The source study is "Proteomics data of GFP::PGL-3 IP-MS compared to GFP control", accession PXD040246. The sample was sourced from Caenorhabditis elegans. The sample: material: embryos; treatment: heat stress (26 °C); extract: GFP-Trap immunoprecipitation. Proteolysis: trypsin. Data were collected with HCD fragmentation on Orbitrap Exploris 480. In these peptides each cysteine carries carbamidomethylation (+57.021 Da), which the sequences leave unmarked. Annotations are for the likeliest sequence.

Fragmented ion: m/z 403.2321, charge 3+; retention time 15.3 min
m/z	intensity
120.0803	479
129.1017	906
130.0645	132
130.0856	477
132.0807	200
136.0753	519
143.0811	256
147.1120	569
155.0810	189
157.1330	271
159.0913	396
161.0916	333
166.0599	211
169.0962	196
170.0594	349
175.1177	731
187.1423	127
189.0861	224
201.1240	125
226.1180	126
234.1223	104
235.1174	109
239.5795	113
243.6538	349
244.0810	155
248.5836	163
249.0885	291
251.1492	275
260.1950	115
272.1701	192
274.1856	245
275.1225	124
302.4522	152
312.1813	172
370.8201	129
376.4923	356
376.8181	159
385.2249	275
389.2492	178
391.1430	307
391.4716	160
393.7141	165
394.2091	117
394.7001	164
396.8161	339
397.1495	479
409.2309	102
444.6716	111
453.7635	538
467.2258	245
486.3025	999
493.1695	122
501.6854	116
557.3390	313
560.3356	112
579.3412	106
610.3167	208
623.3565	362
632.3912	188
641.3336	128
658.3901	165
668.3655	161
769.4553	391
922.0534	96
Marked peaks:
129.1017  y1-H2O
130.0856  y1-NH3
147.1120  y1
161.0916  a2
187.1423  y3++
189.0861  b2
260.1950  y2
385.2249  y7++
453.7635  y8++
632.3912  y6
769.4553  y7
First choice: STIHHATSLLK
ID confidence: 99%
Alternatives: -
Modified residues: none; Theoretical neutral mass: 1206.6721 Da; Error: +2.0 ppm; Explained intensity: 25%; Protein: HEAT repeat-containing protein 1 homolog (toe-1, Q23495); Position in protein: 1156-1166; Protein's organism: Caenorhabditis elegans; Precursor neutral mass: 1206.674 Da; Order taken from the database: S1-T2, A6-S8